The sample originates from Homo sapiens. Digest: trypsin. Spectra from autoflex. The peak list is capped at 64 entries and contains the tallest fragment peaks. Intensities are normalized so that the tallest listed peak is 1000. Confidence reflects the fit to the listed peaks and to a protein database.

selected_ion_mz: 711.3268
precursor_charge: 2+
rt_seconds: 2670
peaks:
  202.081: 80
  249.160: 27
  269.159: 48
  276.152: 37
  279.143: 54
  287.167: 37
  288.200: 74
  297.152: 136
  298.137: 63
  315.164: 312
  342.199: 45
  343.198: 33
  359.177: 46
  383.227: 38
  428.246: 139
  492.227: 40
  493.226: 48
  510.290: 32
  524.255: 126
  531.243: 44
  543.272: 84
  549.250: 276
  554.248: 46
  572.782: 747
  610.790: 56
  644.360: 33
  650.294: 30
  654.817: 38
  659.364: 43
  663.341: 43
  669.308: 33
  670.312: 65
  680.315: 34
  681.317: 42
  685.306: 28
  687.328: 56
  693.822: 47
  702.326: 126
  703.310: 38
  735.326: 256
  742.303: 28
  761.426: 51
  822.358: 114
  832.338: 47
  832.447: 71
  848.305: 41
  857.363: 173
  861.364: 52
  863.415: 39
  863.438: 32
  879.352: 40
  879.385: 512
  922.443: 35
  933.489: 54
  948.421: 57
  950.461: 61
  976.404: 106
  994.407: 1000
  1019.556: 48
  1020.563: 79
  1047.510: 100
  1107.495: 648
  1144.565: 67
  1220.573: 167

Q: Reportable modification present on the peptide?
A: Yes, the peptide carries deamidation on N5.

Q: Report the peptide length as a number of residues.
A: Residues: 13.

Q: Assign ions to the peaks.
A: y2 (276.152), y4 (492.227), y5 (549.250), y6 (735.326), y7 (822.358), y8 (879.385), y9 (994.407), y10 (1107.495), y10 2+ (554.248), y11 (1220.573), y11 2+ (610.790), b2 (202.081), b3 (315.164), b4 (428.246), b5 (543.272), b7 (687.328), y5-H2O (531.243), y8-H2O (861.364), y9-H2O (976.404), b3-H2O (297.152), b3-NH3 (298.137), a3 (287.167), precursor-H2O 2+ (702.326), internal LLN(deam) (342.199)

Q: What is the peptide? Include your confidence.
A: NSLLN(deam)GSWGSEEK (99%)